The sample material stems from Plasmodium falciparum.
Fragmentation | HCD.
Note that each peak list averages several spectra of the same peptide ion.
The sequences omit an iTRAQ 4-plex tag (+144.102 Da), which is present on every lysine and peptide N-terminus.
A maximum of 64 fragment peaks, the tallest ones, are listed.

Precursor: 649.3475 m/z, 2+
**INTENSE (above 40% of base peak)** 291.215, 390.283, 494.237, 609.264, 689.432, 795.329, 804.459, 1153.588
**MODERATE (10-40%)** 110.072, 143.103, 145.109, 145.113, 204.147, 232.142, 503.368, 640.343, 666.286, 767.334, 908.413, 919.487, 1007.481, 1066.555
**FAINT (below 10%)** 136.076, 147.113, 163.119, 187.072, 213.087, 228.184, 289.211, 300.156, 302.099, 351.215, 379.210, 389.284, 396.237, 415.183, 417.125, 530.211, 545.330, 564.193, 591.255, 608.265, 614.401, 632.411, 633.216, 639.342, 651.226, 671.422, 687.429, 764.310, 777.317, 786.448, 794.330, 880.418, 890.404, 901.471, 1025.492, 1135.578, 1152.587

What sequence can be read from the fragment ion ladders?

Charge 2+ and m/z 649.3475 put the neutral mass of the precursor at 1296.680 Da.

y fragments, read from the C-terminus, starting with one water and one proton (19.018):
y1 291.215: +272.197 = K(+144.10)
y2 390.283: +99.068 = V
y3 503.368: +113.085 = L/I
y4 632.411: +129.043 = E
y5 689.432: +57.021 = G
y6 804.459: +115.027 = D
y7 919.487: +115.028 = D
y8 1066.555: +147.068 = F
Intact peptide (MH+) less the final y ion: 231.13 = S with the terminal +144.10

The b ions, taken from the N-terminus, build up from a proton (1.007):
b1 232.142: +231.135 = S with the terminal +144.10
b2 379.210: +147.068 = F
b3 494.237: +115.027 = D
b4 609.264: +115.027 = D
b5 666.286: +57.022 = G
b6 795.329: +129.043 = E
b7 908.413: +113.084 = L/I
b8 1007.481: +99.068 = V
Beyond the last b ion, up to the whole peptide (MH+, less water): 272.20 = K(+144.10)

The match is SFDDGEIVK (calculated mass 1296.681 Da). Note that the steps do not separate L from I.

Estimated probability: 99%
Fragment ions:
mz,ion
145.109,cleaved tag
187.072,int. GE
204.147,a(1)
232.142,b(1)
291.215,y(1)
300.156,int. GEI
302.099,int. DGE
351.215,a(2)
379.210,b(2)
390.283,y(2)
415.183,int. DGEI
417.125,int. DDGE
494.237,b(3)
503.368,y(3)
591.255,b(4)-H2O
609.264,b(4)
614.401,y(4)-H2O
632.411,y(4)
640.343,precursor-H2O++
666.286,b(5)
671.422,y(5)-H2O
689.432,y(5)
767.334,a(6)
777.317,b(6)-H2O
786.448,y(6)-H2O
795.329,b(6)
804.459,y(6)
880.418,a(7)
890.404,b(7)-H2O
901.471,y(7)-H2O
908.413,b(7)
919.487,y(7)
1007.481,b(8)
1066.555,y(8)